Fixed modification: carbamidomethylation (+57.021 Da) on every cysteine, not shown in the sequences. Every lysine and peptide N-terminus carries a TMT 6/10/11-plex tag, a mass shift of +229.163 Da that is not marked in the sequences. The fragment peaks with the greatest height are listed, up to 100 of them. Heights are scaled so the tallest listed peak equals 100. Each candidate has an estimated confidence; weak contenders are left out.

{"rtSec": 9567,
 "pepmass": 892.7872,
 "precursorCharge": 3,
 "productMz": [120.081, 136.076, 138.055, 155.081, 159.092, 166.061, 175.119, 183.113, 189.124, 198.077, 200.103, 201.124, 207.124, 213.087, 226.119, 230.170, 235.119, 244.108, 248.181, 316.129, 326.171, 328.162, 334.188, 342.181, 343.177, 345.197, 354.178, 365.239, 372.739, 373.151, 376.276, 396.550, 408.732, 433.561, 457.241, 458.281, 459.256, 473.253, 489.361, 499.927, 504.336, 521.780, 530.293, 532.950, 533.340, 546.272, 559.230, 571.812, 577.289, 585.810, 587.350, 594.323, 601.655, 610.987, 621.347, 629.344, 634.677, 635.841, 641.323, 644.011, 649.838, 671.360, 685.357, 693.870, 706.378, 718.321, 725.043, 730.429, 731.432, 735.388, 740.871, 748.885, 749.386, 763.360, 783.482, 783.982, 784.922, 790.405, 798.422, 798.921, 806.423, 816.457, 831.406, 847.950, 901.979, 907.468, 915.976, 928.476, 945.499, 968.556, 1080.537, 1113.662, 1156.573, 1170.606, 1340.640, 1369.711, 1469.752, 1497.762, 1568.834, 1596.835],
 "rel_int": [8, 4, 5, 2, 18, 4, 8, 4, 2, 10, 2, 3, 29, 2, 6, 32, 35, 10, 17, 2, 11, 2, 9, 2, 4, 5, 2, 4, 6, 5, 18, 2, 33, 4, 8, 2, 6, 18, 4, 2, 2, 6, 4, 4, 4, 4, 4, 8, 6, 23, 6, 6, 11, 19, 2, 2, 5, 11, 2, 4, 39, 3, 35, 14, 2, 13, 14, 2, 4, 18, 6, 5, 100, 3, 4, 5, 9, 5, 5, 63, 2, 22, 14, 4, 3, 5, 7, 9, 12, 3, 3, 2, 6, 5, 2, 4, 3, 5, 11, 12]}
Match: FRAPDEPQQAQVPHVWGWEVA (99%)
PTMs: only the fixed ones
Chemical formula: C121[13C]4H179N32[15N]O33
Calculated monoisotopic mass: 2675.3448 Da
Mass error: -1.9 ppm
Explained intensity: 63%
From protein: Mitotic interactor and substrate of PLK1 (MISP, Q8IVT2)
Termini: one end was not made by the enzyme
Order taken from the database: F1-R2, A3-D5, P13-H14, V15-E19, V20-A21
Ion assignments: imm. F at 120.081 | imm. W at 159.092 | y2 at 189.124 | internal QA at 200.103 | internal PH-28 at 207.124 | internal PD at 213.087 | internal PQ at 226.119 | tag ion at 230.170 | internal PH at 235.119 | internal WG at 244.108 | internal WE at 316.129 | internal QQA at 328.162 | internal VPH at 334.188 | internal VWG at 343.177 | internal PQQ at 354.178 | internal GWE at 373.151 | b5^2+ at 408.732 | b6^2+ at 473.253 | b7^2+ at 521.780 | b2 at 533.340 | internal WGWE at 559.230 | internal PHVWG at 577.289 | b8^2+ at 585.810 | b3-17 at 587.350 | b9-17^2+ at 641.323 | b9^2+ at 649.838 | b10^2+ at 685.357 | b11-17^2+ at 740.871 | b11^2+ at 749.386 | b12-17^2+ at 790.405 | b12^2+ at 798.921 | b5 at 816.457 | b14-17^2+ at 907.468 | b14^2+ at 915.976 | b6-17 at 928.476 | b6 at 945.499 | b8 at 1170.606 | b10 at 1369.711 | b11 at 1497.762 | a12 at 1568.834 | b12 at 1596.835

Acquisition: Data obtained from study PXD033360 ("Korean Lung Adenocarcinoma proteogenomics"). Origin (species): Homo sapiens. Conditions of this sample: material: lung tissue; clinical group: never-smoker lung adenocarcinoma without EGFR or ALK alteration; extract: tryptic peptides, high-pH reversed-phase fraction, global proteome; fraction: 19. The digest was prepared with trypsin. Acquisition details: instrument Q Exactive, fragmentation HCD.